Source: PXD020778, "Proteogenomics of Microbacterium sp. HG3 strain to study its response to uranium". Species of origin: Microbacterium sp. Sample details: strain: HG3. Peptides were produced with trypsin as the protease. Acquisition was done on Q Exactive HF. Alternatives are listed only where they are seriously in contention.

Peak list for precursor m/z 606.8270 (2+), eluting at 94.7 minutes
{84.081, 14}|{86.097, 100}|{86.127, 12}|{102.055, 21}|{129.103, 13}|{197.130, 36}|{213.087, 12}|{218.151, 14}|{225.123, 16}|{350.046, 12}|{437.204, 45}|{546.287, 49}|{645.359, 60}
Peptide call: (pyro)-QLETLVDAAAAK - high, 90%
Modified residues: cyclisation to pyroglutamate on the N-terminus | Calculated monoisotopic mass: 1211.6398 Da | Intensity explained: 91% | Bond coverage: 4 of 11 | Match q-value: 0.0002 | Measured neutral mass: 1211.639 Da
Peak assignments:
imm K-NH3 84.08
imm L/I 86.10
imm E 102.06
y1-H2O 129.10
a2 197.13
y2 218.15
b2 225.12
b4-H2O 437.20
y6 546.29
y7 645.36